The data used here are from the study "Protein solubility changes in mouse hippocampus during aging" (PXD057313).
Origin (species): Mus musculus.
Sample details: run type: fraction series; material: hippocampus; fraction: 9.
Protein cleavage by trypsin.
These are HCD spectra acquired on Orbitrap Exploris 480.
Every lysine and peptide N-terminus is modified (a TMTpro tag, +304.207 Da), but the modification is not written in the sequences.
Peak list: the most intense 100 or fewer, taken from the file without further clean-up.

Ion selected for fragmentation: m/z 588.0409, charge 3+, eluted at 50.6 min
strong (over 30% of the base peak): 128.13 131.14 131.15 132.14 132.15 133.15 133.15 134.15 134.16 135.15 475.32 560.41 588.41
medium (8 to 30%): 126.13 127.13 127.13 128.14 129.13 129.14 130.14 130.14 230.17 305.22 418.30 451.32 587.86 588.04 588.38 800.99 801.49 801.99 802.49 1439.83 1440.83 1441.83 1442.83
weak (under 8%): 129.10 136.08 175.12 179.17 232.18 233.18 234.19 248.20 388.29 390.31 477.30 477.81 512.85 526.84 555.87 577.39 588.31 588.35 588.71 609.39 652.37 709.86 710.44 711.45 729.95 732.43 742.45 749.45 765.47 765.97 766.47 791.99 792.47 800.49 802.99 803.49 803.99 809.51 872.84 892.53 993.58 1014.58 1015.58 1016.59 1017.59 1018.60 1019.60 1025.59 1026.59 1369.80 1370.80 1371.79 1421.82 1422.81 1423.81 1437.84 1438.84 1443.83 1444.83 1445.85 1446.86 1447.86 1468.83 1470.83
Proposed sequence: KSEVTGTK (0.90)
PTMs: only the fixed ones | Theoretical neutral mass: 1761.0818 Da | Precursor mass error: +10.8 ppm | Share of listed intensity explained: 68% | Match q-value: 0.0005
Matched peaks:
- reporter ion, 126.13
- reporter ion, 127.13
- reporter ion, 127.13
- reporter ion, 128.13
- reporter ion, 128.14
- reporter ion, 129.13
- reporter ion, 129.14
- reporter ion, 130.14
- reporter ion, 130.14
- reporter ion, 131.14
- reporter ion, 131.15
- reporter ion, 132.14
- reporter ion, 132.15
- reporter ion, 133.15
- reporter ion, 133.15
- reporter ion, 134.15
- reporter ion, 134.16
- reporter ion, 135.15
- intact tag, 305.22
- y1, 451.32
- b3++, 477.30
- b3++ M+1, 477.81
- b4++, 526.84
- prec+++, 588.04
- prec+++ M+1, 588.38
- y3, 609.39
- y4, 710.44
- y4 M+1, 711.45
- y5, 809.51
- y7, 1025.59
- y7 M+1, 1026.59